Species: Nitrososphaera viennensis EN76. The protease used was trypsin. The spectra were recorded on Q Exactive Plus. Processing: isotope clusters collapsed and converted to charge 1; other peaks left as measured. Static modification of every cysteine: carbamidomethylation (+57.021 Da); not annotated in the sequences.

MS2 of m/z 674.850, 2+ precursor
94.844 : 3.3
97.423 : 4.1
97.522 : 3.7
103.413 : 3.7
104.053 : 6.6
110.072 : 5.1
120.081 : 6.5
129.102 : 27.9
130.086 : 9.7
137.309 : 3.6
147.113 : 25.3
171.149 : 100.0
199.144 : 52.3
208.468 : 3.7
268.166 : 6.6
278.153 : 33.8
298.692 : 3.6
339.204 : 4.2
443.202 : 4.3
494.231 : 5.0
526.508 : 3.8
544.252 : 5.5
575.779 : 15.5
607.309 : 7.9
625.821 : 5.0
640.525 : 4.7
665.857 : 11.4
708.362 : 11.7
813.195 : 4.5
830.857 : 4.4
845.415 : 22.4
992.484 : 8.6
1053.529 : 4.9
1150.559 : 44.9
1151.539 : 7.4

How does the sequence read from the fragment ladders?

Precursor at m/z 674.850 and 2+, hence neutral mass 1347.685 Da.

y ions in order from the C-terminus, measured from water plus a proton (19.018):
y1 147.113: +128.095 = K
y2 278.153: +131.040 = M
y4 494.231: +216.078 = perhaps D + T, or E + S (order unknown)
y5 607.309: +113.078 = L/I
y6 708.362: +101.053 = T
y7 845.415: +137.053 = H
y8 992.484: +147.069 = F
y10 1150.559: +158.075 = perhaps A + S, or G + T (order unknown)
From the last y ion to the intact peptide (MH+): 198.13 = possibly V + V

That gives (198.13 Da)(158.075 Da)FHTL(216.078 Da)MK; these steps do not settle the rest. Any L could be I.

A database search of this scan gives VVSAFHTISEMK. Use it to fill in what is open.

198.13: VV, 198.137 by calculation
158.075: SA, 158.069 by calculation
216.078: SE, 216.075 by calculation
Peptide mass: 1347.686 Da (calculated).

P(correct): 99%
Fragment ions: 147.11: y1 | 278.15: y2 | 494.23: y4 | 607.31: y5 | 708.36: y6 | 845.42: y7 | 992.48: y8 | 1150.56: y10 | 575.78: y10^2 | 199.14: b2 | 129.10: y1-H2O | 130.09: y1-NH3 | 268.17: b3-H2O | 339.20: b4-H2O | 1053.53: b10-H2O | 171.15: a2 | 443.20: internal SAFH | 104.05: imm(M) | 110.07: imm(H) | 120.08: imm(F)